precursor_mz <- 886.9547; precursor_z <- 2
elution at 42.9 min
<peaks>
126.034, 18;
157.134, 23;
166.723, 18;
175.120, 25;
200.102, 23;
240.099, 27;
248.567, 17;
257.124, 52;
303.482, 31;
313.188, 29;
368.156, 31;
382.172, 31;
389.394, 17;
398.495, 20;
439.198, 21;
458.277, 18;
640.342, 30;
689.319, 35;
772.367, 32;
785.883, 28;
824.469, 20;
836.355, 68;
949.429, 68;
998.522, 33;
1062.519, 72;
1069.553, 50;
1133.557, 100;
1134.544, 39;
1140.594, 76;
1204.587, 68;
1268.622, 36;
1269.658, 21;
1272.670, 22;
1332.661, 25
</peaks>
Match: LAQQQAALLM(ox)QQEER
Confidence in the match: confident, 99%
Molecular formula: C73H125N23O26S; Intensity explained: 63%; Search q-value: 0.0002; Protein match: Splicing factor 3B subunit 2 (SF3B2, Q13435)
Labelled peaks:
<peaks>
126.034, 18 (unknown);
157.134, 23 (a2);
166.723, 18 (unknown);
175.120, 25 (y1);
200.102, 23 (internal AQ);
240.099, 27 (unknown);
248.567, 17 (unknown);
257.124, 52 (internal QQ);
303.482, 31 (unknown);
313.188, 29 (b3);
368.156, 31 (unknown);
382.172, 31 (unknown);
389.394, 17 (unknown);
398.495, 20 (unknown);
439.198, 21 (unknown);
458.277, 18 (unknown);
640.342, 30 (b6);
689.319, 35 (y5);
772.367, 32 (unknown);
785.883, 28 (y13-H2O++);
824.469, 20 (b8);
836.355, 68 (y6);
949.429, 68 (y7);
998.522, 33 (y8-CH4SO);
1062.519, 72 (y8);
1069.553, 50 (unknown);
1133.557, 100 (y9);
1134.544, 39 (unknown);
1140.594, 76 (y10-CH4SO);
1204.587, 68 (y10);
1268.622, 36 (unknown);
1269.658, 21 (unknown);
1272.670, 22 (unknown);
1332.661, 25 (y11)
</peaks>

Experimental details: Sample: Homo sapiens. The digest was prepared with trypsin. Fragmentation: HCD; instrument: LTQ Orbitrap.